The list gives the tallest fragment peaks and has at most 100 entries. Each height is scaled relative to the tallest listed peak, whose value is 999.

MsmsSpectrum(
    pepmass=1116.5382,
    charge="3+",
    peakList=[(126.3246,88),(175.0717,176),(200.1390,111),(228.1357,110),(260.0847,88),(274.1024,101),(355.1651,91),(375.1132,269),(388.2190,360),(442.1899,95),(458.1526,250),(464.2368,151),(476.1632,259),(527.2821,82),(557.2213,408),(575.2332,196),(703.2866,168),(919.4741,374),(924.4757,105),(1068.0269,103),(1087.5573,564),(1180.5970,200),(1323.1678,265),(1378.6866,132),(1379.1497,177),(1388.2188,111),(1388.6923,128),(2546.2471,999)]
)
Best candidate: DSGDTVQVGEIIGTISEGAGESSAPAPTEKTESK - probable, 90%
Modified residues: none
Chemical formula: C138H227N37O59
Calculated monoisotopic mass: 3346.5900 Da
Error: +0.8 ppm
Intensity explained: 78%
Bonds covered: 10 of 33
Protein: Dihydrolipoyllysine-residue succinyltransferase component of 2-oxoglutarate dehydrogenase complex (odhB, P16263)
Residues: 61-94
Protein's organism: Bacillus subtilis
Precursor neutral mass: 3346.593 Da
Residues whose order the peaks leave open: D1-G3, G9-E10, I11-A24, P25-A26, P27-K30, T31-K34
Annotation: y26 at 2546.2471, y10 at 1087.5573, b6-18 at 557.2213, y8 at 919.4741, b4 at 375.1132, y27^2 at 1323.1678, b5 at 476.1632, b5-18 at 458.1526, y24^2 at 1180.5970, b6 at 575.2332, a2 at 175.0717, b7 at 703.2866, y4 at 464.2368, y28-17^2 at 1378.6866, internal VQ-28 at 200.1390, internal VQ at 228.1357, internal GDT at 274.1024, b3 at 260.0847

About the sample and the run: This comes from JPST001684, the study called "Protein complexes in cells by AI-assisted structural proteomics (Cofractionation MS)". Species sampled: Bacillus subtilis subsp. subtilis str. 168. The peptides come from proteins digested with trypsin. What were the spectra measured on? Q Exactive.